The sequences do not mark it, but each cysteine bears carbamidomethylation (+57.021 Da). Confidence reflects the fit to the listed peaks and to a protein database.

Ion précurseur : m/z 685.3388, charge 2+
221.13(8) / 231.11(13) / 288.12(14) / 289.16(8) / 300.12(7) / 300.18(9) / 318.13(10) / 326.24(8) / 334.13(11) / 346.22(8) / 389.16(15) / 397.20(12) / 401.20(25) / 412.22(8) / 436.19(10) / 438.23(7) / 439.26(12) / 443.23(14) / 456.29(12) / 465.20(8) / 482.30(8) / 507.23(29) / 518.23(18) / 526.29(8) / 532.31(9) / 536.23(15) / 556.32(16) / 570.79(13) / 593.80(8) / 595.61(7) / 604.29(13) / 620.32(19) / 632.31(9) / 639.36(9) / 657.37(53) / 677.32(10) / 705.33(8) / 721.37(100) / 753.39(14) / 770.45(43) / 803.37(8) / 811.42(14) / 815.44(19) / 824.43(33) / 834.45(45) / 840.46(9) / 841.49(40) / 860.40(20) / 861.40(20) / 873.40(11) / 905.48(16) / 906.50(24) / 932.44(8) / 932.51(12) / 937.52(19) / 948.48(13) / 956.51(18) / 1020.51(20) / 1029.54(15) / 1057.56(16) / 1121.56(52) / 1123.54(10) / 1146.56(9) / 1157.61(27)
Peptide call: FTTDAITLAM(ox)NR
How sure: 0.99
Modifications: oxidation on M10 | Chemical formula: C58H96N16O20S | Cleavages seen: 9 of 11 | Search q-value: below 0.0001 | Protein match: Proteasome subunit beta (Psmb9, A0A0R4J256) | Organism: Mus musculus
Explained peaks:
y2	289.16
y3	436.19
y4	507.23
y5	620.32
y6	721.37
y7	834.45
y8	905.48
y9	1020.51
y10	1121.56
b4	465.20
b5	536.23
y4-CH4SO	443.23
y5-CH4SO	556.32
y6-CH4SO	657.37
y7-CH4SO	770.45
y8-CH4SO	841.49
y9-CH4SO	956.51
y10-CH4SO	1057.56
b2-H2O	231.11
b5-H2O	518.23
a2	221.13
TDA internal	288.12
TTD-H2O internal	300.12
TTD internal	318.13
TTDA internal	389.16
TDAI internal	401.20

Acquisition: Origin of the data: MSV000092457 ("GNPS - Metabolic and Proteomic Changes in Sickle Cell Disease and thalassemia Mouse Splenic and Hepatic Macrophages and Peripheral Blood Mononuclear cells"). The analysed material came from Mus musculus. The sample: material: spleen macrophages; health: beta-thalassemia; genotype: Hbbth3/+ (heterozygous beta1/beta2 globin deletion). Cleaved with trypsin. The mass spectrometer used for acquisition was timsTOF Pro 2.